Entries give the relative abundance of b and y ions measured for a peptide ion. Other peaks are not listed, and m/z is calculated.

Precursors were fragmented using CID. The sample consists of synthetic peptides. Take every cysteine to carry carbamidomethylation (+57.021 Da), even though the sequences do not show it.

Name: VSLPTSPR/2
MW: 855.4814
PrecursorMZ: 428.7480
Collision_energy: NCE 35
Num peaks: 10
187.108 5 b2
272.172 2 y2
279.156 22 y5^2+
300.192 6 b3
335.698 45 y6^2+
359.204 2 y3
460.251 4 y4
557.304 100 y5
670.388 12 y6
757.420 4 y7

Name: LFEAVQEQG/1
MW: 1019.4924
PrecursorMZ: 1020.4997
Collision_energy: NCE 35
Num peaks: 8
461.239 18 b4
560.308 22 b5
631.305 5 y6
688.366 33 b6
760.347 10 y7
817.409 71 b7
907.416 13 y8
945.468 100 b8

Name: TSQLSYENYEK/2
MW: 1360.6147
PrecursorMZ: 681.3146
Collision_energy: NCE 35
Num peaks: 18
276.155 3 y2
317.146 11 b3
430.230 24 b4
439.219 9 y3
466.703 3 y7^2+
517.262 11 b5
523.245 2 y8^2+
553.262 18 y4
587.275 37 y9^2+
630.791 6 y10^2+
809.368 8 b7
845.368 46 y6
923.411 3 b8
932.400 100 y7
1045.484 50 y8
1086.474 4 b9
1173.542 9 y9
1215.516 6 b10